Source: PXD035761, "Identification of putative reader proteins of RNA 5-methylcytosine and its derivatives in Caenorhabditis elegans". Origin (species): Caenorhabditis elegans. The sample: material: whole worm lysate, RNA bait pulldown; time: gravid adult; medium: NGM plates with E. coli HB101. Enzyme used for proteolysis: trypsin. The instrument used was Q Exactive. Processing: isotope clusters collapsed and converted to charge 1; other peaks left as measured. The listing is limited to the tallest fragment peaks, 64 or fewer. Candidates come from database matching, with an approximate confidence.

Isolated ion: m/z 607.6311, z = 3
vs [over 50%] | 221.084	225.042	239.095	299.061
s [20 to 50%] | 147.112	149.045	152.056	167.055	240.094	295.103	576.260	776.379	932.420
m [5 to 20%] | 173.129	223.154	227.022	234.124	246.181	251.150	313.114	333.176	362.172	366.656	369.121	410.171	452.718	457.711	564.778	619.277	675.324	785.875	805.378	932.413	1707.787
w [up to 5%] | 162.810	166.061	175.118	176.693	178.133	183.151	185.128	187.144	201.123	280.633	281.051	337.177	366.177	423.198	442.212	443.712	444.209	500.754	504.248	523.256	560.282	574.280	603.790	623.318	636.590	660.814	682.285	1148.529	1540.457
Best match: LHDLH(cam)GDSITVGADGEK, probability 70%
Annotation:
mz,ion
147.11,y1+
223.15,a2+
251.15,b2+
333.18,y3+
337.18,b5++
366.18,b3+
423.20,b7++
457.71,b8-H2O++
523.26,b9++
564.78,b10-H2O++
576.26,y6+
623.32,b11++
675.32,y7+
776.38,y8+
785.88,y15++
932.42,b8+
1148.53,y12+
1707.79,y16+